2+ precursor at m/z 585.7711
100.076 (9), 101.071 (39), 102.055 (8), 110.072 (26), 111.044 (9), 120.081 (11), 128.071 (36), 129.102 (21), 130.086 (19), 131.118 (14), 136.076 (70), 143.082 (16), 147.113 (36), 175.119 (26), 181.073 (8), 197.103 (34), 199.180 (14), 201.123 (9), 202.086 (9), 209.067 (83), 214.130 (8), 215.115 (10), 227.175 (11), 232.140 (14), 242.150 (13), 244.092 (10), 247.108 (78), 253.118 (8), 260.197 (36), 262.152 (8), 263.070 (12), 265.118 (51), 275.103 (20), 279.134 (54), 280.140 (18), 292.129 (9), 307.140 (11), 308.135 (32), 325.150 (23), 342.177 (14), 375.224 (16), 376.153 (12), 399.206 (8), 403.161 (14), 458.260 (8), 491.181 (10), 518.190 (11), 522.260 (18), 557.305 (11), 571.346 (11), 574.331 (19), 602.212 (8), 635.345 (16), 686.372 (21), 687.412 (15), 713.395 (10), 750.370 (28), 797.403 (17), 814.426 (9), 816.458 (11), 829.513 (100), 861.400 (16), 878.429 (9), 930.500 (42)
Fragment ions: 147.11: y1, 260.20: y2, 375.22: y3, 522.26: y4, 635.35: y5, 750.37: y6, 878.43: y7, 129.10: y1-H2O, 130.09: y1-NH3, 458.26: y4-CH4SO, 253.12: y4-NH3++, 571.35: y5-CH4SO, 686.37: y6-CH4SO, 814.43: y7-CH4SO, 861.40: y7-NH3, 275.10: b2-H2O, 403.16: b3-H2O, 518.19: b4-H2O, 102.06: a1, 265.12: a2, 376.15: int DLM(+15.99), 491.18: int DLM(+15.99)D, 101.07: imm(Q), 136.08: imm(Y)
Call: EYQDLM(+15.99)DIK
Confidence: secure
Next best: none
Molecular formula: C50H79N11O19S
Precursor mass error: +0.2 ppm
Cleavages seen: 7 of 8
Organism: Drosophila melanogaster
Measured neutral mass: 1169.528 Da

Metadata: Sample source (organism): Drosophila melanogaster. Digestion protease: trypsin. Fragmentation was carried out by HCD, with Q Exactive as the instrument.